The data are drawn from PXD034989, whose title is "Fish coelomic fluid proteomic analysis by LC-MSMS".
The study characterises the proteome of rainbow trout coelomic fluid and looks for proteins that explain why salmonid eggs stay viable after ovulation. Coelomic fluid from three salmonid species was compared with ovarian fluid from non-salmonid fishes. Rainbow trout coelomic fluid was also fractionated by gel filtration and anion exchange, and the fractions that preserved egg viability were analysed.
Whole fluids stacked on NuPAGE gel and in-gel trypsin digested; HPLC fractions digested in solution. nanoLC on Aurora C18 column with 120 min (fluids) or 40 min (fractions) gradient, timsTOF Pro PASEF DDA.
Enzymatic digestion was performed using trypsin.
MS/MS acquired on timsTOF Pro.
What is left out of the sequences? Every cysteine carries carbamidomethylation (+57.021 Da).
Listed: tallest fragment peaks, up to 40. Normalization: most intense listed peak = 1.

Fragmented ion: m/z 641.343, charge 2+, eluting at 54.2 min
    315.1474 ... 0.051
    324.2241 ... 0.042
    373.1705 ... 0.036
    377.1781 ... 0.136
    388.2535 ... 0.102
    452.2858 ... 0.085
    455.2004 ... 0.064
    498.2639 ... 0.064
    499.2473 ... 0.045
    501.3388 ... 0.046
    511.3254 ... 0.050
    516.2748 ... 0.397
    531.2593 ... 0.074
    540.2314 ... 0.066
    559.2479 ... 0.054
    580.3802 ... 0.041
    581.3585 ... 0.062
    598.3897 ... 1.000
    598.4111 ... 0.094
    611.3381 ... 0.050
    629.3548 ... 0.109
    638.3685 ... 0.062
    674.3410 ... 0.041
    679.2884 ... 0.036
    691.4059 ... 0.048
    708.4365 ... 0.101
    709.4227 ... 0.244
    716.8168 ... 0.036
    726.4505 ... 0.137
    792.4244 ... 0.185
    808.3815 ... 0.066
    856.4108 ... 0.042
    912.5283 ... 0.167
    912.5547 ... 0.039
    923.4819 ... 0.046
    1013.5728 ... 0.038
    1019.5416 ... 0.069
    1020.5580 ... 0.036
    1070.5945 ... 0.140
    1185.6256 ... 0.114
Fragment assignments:
* 516.2748 = y5
* 629.3548 = y6
* 792.4244 = y7
* 1019.5416 = y9
* 377.1781 = b3
* 498.2639 = y5-18
* 499.2473 = y5-17
Leading candidate: YVNIYLPGTNK (99%)
Modified residues: none
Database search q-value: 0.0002
Order taken from the database: Y1-V2, P7-K11